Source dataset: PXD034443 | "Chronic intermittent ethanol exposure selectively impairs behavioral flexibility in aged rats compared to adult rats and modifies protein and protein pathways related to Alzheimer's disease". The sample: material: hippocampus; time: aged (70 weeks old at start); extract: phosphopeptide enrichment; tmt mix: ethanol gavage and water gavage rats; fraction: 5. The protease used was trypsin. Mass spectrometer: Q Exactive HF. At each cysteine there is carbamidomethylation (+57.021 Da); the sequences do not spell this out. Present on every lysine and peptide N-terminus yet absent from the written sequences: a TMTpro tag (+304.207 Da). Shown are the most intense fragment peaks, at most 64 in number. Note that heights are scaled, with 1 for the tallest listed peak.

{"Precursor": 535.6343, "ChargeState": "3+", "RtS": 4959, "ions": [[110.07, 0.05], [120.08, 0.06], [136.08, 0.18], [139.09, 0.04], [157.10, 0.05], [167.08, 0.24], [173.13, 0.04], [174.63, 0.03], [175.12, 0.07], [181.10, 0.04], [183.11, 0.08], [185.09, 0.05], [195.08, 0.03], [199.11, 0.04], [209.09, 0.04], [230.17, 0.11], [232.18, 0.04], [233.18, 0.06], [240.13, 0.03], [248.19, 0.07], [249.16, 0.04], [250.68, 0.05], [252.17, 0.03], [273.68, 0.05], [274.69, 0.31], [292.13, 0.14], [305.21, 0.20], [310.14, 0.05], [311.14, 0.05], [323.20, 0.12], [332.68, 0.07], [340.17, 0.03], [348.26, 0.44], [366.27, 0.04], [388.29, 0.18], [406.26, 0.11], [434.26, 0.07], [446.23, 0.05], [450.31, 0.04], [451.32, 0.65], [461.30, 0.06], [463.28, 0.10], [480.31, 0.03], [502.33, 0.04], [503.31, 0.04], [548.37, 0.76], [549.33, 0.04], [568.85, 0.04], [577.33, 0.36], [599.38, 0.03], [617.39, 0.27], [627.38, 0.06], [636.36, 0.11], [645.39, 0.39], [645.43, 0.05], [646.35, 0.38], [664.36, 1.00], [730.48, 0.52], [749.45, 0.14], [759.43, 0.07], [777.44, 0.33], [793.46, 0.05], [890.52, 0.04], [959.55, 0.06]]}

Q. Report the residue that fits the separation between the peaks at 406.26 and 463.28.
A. The gap comes to 57.02. The residue that fits is glycine (G), residue mass 57.02.

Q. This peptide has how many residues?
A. Number of residues: 9.

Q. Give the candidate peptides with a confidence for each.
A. TGNSLLS(ph)PK, 99%

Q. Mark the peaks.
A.
274.69	y2 2+
305.21	whole tag
406.26	b1
451.32	y1
463.28	b2
548.37	y2
549.33	a3
577.33	b3
617.39	y3-H3PO4
636.36	a4
646.35	b4-H2O
664.36	b4
730.48	y4-H3PO4
749.45	a5
759.43	b5-H2O
777.44	b5
890.52	b6
959.55	b7-H3PO4

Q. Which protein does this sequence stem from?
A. Similar to Vav 3 oncogene (Predicted) (RGD1565941_predicted, A6HV41), residues 532 to 540 (shared; other genes: 1).

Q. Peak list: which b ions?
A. b1, b2, b3, b4, b5 and b6.

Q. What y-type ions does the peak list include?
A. y1 and y2.

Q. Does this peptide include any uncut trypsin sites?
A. None.